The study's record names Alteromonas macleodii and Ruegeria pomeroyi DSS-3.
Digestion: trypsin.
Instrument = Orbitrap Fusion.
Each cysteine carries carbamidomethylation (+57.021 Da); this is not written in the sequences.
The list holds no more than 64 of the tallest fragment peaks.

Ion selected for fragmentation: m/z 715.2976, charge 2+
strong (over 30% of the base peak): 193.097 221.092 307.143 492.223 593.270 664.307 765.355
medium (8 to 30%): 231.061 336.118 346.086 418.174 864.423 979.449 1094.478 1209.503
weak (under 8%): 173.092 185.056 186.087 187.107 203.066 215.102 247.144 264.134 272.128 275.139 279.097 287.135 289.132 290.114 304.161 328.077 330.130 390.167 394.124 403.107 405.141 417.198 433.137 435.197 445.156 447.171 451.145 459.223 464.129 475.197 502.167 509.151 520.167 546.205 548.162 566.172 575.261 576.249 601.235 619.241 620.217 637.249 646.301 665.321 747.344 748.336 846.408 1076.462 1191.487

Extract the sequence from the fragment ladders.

The precursor sits at m/z 715.2976 with charge 2+, so the neutral mass is 1428.581 Da.

Start at 19.018 (water plus a proton) and follow the y series from the C-terminus:
y2 307.143: +288.125 = a gap that may be C(+57.02) + K (this step gives no order)
y3 435.197: +128.054 = Q
y4 492.223: +57.026 = G
y5 593.270: +101.047 = T
y6 664.307: +71.037 = A
y7 765.355: +101.048 = T
y8 864.423: +99.068 = V
y9 979.449: +115.026 = D
y10 1094.478: +115.029 = D
y11 1209.503: +115.025 = D
Interval from the last y ion to the full peptide (MH+): 220.08 = a gap that may be G + Y (this step gives no order)

The b ions, taken from the N-terminus, build up from a proton (1.007):
b2 221.092: +220.085 = a gap that may be G + Y (this step gives no order)
b3 336.118: +115.026 = D
b4 451.145: +115.027 = D
b5 566.172: +115.027 = D

Combined: (220.085 Da)DDDVTATGQ(288.125 Da). These steps give only the mass of each gap.

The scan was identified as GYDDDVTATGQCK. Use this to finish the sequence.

Gap 220.085 -> GY (220.085)
Gap 288.125 -> C[Carbamidomethyl]K (288.126)
Calculated mass 1428.583 Da; observed 1428.581 Da.

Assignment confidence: 99%
Peak identities:
- y2, 307.143
- y3, 435.197
- y4, 492.223
- y5, 593.270
- y6, 664.307
- y7, 765.355
- y8, 864.423
- y9, 979.449
- y10, 1094.478
- y11, 1209.503
- b2, 221.092
- b3, 336.118
- b4, 451.145
- b5, 566.172
- y2-H2O, 289.132
- y2-NH3, 290.114
- y3-NH3, 418.174
- y4-NH3, 475.197
- y5-H2O, 575.261
- y5-NH3, 576.249
- y6-H2O, 646.301
- y7-H2O, 747.344
- y8-H2O, 846.408
- y10-H2O, 1076.462
- y11-H2O, 1191.487
- b4-H2O, 433.137
- b5-H2O, 548.162
- a2, 193.097
- internal-TA, 173.092
- internal-GQ, 186.087
- internal-DV-CO, 187.107
- internal-DD-CO, 203.066
- internal-DV, 215.102
- internal-DD, 231.061
- internal-YD, 279.097
- internal-TGQ, 287.135
- internal-DDV, 330.130
- internal-DDD, 346.086
- internal-YDD, 394.124
- internal-DDDV, 445.156
- internal-YDDD, 509.151